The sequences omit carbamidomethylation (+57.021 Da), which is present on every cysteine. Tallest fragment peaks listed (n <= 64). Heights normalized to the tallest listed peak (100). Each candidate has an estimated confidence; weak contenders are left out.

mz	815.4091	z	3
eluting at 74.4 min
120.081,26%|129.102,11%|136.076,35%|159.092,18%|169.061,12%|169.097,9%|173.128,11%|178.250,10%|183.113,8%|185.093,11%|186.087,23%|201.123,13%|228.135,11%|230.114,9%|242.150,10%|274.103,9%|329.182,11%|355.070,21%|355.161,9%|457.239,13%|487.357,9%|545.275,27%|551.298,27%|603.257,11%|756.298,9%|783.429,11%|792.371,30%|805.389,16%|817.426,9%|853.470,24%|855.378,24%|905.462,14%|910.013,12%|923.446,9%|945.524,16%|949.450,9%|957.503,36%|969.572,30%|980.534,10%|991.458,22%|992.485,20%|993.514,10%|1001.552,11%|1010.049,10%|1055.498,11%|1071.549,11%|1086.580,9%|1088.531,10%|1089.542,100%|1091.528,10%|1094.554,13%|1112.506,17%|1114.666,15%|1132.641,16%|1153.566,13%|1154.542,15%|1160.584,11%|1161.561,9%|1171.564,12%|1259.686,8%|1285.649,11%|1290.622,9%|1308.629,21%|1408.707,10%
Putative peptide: APPWVPAM(+15.99)GFTLAPSLGCFVGSR(+10.01)
Estimated confidence: highly likely
Modifications: oxidation on M8 and a heavy SILAC label on R23 | Elemental formula: C106[13C]6H168N24[15N]4O29S2 | Calculated monoisotopic mass: 2443.2056 Da | Precursor mass error: -0.1 ppm | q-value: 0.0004 | From protein: Translocator protein (TSPO, P30536) | Protein positions: 2-24 | Precursor neutral mass: 2443.205 Da | Residues the ladder does not order: A1-P2, P3-V5, P6-G9, F10-T11, G17-V20, G21-R23
Peaks accounted for:
120.081,26% [imm(F)]|129.102,11% [n/a]|136.076,35% [n/a]|159.092,18% [imm(W)]|169.061,12% [n/a]|169.097,9% [b2]|173.128,11% [n/a]|178.250,10% [n/a]|183.113,8% [n/a]|185.093,11% [n/a]|186.087,23% [n/a]|201.123,13% [n/a]|228.135,11% [n/a]|230.114,9% [n/a]|242.150,10% [n/a]|274.103,9% [n/a]|329.182,11% [y3]|355.070,21% [n/a]|355.161,9% [n/a]|457.239,13% [n/a]|487.357,9% [n/a]|545.275,27% [y10++]|551.298,27% [b5]|603.257,11% [n/a]|756.298,9% [n/a]|783.429,11% [n/a]|792.371,30% [y7]|805.389,16% [n/a]|817.426,9% [n/a]|853.470,24% [n/a]|855.378,24% [n/a]|905.462,14% [y8]|910.013,12% [n/a]|923.446,9% [b9]|945.524,16% [n/a]|949.450,9% [n/a]|957.503,36% [n/a]|969.572,30% [n/a]|980.534,10% [n/a]|991.458,22% [n/a]|992.485,20% [y9]|993.514,10% [n/a]|1001.552,11% [n/a]|1010.049,10% [n/a]|1055.498,11% [n/a]|1071.549,11% [n/a]|1086.580,9% [n/a]|1088.531,10% [n/a]|1089.542,100% [y10]|1091.528,10% [n/a]|1094.554,13% [n/a]|1112.506,17% [n/a]|1114.666,15% [n/a]|1132.641,16% [n/a]|1153.566,13% [b11-H2O]|1154.542,15% [n/a]|1160.584,11% [y11]|1161.561,9% [n/a]|1171.564,12% [b11]|1259.686,8% [n/a]|1285.649,11% [n/a]|1290.622,9% [n/a]|1308.629,21% [n/a]|1408.707,10% [n/a]

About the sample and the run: The specimen is from Homo sapiens. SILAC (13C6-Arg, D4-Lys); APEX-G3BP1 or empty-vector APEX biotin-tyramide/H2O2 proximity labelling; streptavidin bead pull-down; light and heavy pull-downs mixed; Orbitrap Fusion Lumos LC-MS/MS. The sample: strain: PC-3; material: cells; extract: streptavidin pull-down of APEX-biotinylated proteins; silac mix: light empty-vector APEX control and heavy APEX-G3BP1. Peptides were produced with trypsin as the protease. Fragmentation by HCD; spectra measured on Orbitrap Fusion Lumos.